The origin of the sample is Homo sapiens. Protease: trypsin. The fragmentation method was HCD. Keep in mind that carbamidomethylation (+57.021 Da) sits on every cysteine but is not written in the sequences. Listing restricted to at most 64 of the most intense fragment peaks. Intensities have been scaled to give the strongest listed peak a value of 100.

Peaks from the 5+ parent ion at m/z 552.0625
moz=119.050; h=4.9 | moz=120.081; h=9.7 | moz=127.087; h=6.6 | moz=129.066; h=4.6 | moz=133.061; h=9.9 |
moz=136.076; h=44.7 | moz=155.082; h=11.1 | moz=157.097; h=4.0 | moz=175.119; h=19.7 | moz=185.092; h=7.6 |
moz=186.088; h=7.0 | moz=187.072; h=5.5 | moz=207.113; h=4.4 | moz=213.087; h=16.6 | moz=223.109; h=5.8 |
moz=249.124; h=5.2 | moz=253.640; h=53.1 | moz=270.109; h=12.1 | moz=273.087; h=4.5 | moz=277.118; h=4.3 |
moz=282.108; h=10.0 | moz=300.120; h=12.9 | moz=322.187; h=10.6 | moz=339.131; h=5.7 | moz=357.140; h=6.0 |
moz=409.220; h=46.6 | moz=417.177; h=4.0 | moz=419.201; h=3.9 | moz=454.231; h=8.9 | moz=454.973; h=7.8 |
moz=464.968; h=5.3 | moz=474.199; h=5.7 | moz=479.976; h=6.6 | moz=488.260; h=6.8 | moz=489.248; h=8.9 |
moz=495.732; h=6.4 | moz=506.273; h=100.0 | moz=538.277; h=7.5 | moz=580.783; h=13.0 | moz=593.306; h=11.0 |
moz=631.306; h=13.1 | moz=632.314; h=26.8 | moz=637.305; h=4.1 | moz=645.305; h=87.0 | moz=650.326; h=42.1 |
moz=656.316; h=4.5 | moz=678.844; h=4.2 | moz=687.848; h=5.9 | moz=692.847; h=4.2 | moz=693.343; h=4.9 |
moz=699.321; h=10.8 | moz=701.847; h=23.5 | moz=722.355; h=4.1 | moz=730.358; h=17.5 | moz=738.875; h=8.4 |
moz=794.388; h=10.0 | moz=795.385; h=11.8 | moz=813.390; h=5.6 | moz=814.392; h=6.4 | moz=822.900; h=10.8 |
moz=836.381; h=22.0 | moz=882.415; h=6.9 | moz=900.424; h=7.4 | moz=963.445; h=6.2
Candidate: FEEHRHPGLGELGQGPDSYGSPSFR - 99%
PTMs: none; Monoisotopic mass: 2755.2739 Da; Explained intensity: 86%; Species: Homo sapiens; Observed mass: 2755.276 Da; Order taken from the database: F1-E2, E3-R5, P7-G8, L9-G10, P16-D17
Peak labels: 120.08 is imm. F; 127.09 is PG-CO internal; 136.08 is imm. Y; 155.08 is PG internal; 157.10 is SP-CO internal; 175.12 is y1; 185.09 is SP internal; 186.09 is GQ internal; 187.07 is GE internal; 213.09 is PD internal; 249.12 is a2; 253.64 is y4 2+; 270.11 is GPD internal; 277.12 is b2; 282.11 is PDS-H2O internal; 300.12 is PDS internal; 322.19 is y2; 357.14 is GPDS internal; 409.22 is y3; 454.23 is PGLGE internal; 488.26 is y4-H2O; 489.25 is y4-NH3; 495.73 is b8 2+; 506.27 is y4; 580.78 is b10 2+; 593.31 is y5; 632.31 is y6-H2O; 645.31 is b11 2+; 650.33 is y6; 692.85 is b12-H2O 2+; 693.34 is b12-H2O 2+ M+1; 699.32 is b5; 701.85 is b12 2+; 730.36 is b13 2+; 794.39 is b14 2+; 795.39 is y7-H2O; 813.39 is y7; 814.39 is b15-NH3 2+; 822.90 is b15 2+; 836.38 is b6; 882.42 is y8-H2O; 900.42 is y8; 963.45 is b18-H2O 2+